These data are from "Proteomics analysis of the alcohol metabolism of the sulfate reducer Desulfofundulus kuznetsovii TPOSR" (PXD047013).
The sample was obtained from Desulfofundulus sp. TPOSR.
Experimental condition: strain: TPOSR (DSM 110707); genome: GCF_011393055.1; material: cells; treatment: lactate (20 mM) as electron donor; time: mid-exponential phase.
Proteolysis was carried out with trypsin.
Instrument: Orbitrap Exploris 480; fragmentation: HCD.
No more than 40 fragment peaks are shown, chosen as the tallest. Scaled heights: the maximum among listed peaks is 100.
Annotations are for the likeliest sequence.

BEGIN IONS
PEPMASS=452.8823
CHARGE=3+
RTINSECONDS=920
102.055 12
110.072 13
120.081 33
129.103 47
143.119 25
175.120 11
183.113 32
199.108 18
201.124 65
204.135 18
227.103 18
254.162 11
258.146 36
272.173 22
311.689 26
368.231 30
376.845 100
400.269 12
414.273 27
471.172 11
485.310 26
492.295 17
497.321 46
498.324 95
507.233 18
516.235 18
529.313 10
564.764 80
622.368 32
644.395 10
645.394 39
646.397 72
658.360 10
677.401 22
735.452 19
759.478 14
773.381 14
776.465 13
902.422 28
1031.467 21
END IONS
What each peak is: 376.845 -> y9+++, 564.764 -> y9++, 201.124 -> a2, 902.422 -> y7, 272.173 -> y2, 1031.467 -> y8, 516.235 -> y8++, 507.233 -> y8-H2O++, 773.381 -> y6, 102.055 -> a1, 400.269 -> y3, 471.172 -> int(PEED), 175.120 -> y1, 254.162 -> y2-H2O, 529.313 -> y4, 658.360 -> y5
Best hit: EVPEEDEEKPR
Posterior probability: 0.99
Formula: C56H89N15O24 | Calculated mass: 1355.6205 Da | Bond coverage: 9 of 10 | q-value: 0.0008 | Precursor neutral mass: 1355.625 Da | Peptide ends: one end was not made by the enzyme | Order not fixed by the main ion series: E1-V2